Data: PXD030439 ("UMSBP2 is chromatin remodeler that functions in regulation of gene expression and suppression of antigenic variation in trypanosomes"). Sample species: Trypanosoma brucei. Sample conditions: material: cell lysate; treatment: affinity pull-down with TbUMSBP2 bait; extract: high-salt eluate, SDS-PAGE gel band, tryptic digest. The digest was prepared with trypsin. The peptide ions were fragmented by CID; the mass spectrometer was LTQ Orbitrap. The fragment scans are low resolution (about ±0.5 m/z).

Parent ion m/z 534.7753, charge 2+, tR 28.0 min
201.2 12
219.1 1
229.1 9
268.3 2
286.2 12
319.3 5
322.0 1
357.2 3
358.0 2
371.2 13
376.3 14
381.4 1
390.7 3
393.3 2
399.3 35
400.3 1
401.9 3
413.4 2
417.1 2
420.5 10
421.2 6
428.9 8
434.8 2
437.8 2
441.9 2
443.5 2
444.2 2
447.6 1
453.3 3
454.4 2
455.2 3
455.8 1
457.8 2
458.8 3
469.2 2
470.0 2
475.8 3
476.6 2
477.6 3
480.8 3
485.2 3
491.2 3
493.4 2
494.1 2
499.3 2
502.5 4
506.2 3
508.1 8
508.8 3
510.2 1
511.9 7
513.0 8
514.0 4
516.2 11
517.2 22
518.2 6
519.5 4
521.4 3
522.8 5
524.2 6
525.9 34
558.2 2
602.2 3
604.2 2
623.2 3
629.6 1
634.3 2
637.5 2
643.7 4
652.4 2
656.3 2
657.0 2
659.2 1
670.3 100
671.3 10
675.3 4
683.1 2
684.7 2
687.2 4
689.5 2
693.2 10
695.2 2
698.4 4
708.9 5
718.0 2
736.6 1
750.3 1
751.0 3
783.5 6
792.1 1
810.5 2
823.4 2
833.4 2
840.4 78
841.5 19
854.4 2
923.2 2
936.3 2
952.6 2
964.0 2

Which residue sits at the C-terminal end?
Lysine (K)

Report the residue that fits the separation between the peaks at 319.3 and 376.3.
The gap equals 57.0 and corresponds to glycine (G), which has a residue mass of 57.0.

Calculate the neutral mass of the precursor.
From (m/z − 1.00728) × 2 we get 1067.536 Da.

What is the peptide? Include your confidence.
DLGIMYGTAK, very high

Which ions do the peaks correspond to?
201.2 (a2 or y2-NH3); 229.1 (b2); 286.2 (b3); 319.3 (y3); 371.2 (a4); 376.3 (y4); 399.3 (b4); 400.3 (b4 isotope); 521.4 (y5-H2O); 525.9 (precursor-H2O^2+); 670.3 (y6); 671.3 (y6 isotope); 675.3 (b6-H2O); 693.2 (b6); 783.5 (y7); 840.4 (y8); 841.5 (y8 isotope)

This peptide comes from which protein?
ATP synthase subunit alpha, mitochondrial (Tb427.07.7420, Q9GS23), residues 504 to 513.